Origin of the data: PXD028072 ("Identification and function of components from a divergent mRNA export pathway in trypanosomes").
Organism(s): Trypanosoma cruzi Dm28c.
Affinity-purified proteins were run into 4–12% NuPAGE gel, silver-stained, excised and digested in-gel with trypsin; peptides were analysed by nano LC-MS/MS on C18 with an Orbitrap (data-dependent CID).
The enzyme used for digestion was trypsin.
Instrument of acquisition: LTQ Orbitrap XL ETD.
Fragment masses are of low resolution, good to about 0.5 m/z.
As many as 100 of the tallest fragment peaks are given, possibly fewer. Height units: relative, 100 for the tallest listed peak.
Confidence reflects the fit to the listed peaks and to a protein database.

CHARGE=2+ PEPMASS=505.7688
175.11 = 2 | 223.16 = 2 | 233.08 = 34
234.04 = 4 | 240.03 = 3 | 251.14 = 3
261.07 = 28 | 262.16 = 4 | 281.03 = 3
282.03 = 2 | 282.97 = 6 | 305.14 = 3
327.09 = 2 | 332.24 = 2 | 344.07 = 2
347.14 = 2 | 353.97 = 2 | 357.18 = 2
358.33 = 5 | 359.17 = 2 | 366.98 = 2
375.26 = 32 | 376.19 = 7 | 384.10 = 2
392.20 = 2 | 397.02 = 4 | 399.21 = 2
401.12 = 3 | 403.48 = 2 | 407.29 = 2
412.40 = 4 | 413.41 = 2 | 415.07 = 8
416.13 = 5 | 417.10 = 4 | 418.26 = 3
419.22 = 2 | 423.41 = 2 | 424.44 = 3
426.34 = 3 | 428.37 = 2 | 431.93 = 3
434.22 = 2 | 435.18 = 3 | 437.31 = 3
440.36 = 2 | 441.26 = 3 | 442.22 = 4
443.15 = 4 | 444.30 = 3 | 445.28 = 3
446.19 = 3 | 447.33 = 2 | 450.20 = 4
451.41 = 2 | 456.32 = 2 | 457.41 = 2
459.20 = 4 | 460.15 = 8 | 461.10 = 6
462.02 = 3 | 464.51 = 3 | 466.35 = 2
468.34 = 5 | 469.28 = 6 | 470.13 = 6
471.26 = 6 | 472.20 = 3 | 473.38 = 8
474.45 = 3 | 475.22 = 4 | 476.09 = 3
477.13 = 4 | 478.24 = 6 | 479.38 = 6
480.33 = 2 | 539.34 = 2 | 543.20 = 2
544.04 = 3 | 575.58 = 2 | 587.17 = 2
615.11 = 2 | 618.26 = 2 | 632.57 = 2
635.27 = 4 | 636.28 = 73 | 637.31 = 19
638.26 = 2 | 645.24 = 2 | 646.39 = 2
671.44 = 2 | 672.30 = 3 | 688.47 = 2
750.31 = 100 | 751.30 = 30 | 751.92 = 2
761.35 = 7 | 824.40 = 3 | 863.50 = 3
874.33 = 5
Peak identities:
y7: 750.31
y6: 636.28
a2: 233.08
b3: 375.26
y7 isotope: 751.30
b2: 261.07
y6 isotope: 637.31
b3 isotope: 376.19
y4-H2O: 450.20
y3: 305.14
y8: 863.50
a3: 347.14
Leading candidate: FLNPAYASK 99%
Modified residues: none
Calculated monoisotopic mass: 1009.5233 Da
Precursor error: -0.2 ppm
Matched intensity: 55%
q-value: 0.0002
Precursor neutral mass: 1009.523 Da
Residues whose order the peaks leave open: P4-Y6, A7-K9